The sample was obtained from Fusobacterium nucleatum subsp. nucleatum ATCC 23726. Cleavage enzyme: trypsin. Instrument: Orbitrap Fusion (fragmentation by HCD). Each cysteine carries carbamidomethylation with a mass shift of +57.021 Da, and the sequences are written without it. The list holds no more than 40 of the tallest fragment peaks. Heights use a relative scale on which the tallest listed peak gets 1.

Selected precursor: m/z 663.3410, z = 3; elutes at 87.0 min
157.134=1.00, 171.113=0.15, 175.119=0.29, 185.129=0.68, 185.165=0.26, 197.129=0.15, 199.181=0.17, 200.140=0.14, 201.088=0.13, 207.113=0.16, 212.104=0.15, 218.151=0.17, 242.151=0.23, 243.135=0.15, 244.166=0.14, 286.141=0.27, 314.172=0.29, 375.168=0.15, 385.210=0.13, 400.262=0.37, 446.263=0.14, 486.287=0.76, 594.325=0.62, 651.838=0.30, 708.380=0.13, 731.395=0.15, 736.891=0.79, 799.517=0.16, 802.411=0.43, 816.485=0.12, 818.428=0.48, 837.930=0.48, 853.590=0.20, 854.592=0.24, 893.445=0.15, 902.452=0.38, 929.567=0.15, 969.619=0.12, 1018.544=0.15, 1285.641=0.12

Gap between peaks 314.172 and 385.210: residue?
The gap equals 71.038 and corresponds to alanine (A), which has a residue mass of 71.037.

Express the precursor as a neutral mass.
Take the m/z, subtract 1.00728, multiply what remains by 3, and you get 1987.001 Da.

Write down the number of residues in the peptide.
It has 18 residues.

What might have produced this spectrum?
ALEAMGIDTDGDEIIIRR
ID confidence: 0.99
Alternatives: none found

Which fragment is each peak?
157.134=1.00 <a2>, 171.113=0.15 <GI internal>, 175.119=0.29 <y1>, 185.129=0.68 <b2>, 185.165=0.26 <unassigned>, 197.129=0.15 <unassigned>, 199.181=0.17 <unassigned>, 200.140=0.14 <unassigned>, 201.088=0.13 <EA internal>, 207.113=0.16 <unassigned>, 212.104=0.15 <unassigned>, 218.151=0.17 <unassigned>, 242.151=0.23 <unassigned>, 243.135=0.15 <LE internal>, 244.166=0.14 <unassigned>, 286.141=0.27 <GID internal>, 314.172=0.29 <b3>, 375.168=0.15 <unassigned>, 385.210=0.13 <b4>, 400.262=0.37 <y6++>, 446.263=0.14 <unassigned>, 486.287=0.76 <y8++>, 594.325=0.62 <y10++>, 651.838=0.30 <y11++>, 708.380=0.13 <y12++>, 731.395=0.15 <unassigned>, 736.891=0.79 <y13++>, 799.517=0.16 <y6>, 802.411=0.43 <y14++>, 816.485=0.12 <unassigned>, 818.428=0.48 <unassigned>, 837.930=0.48 <y15++>, 853.590=0.20 <unassigned>, 854.592=0.24 <unassigned>, 893.445=0.15 <y16-H2O++>, 902.452=0.38 <y16++>, 929.567=0.15 <unassigned>, 969.619=0.12 <unassigned>, 1018.544=0.15 <unassigned>, 1285.641=0.12 <y11-NH3>

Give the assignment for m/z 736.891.
m/z 736.891: y13++, the last 13 residues (GIDTDGDEIIIRR), charge 2+.

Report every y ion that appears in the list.
y1, y6, y8, y10, y11, y12, y13, y14, y15 and y16.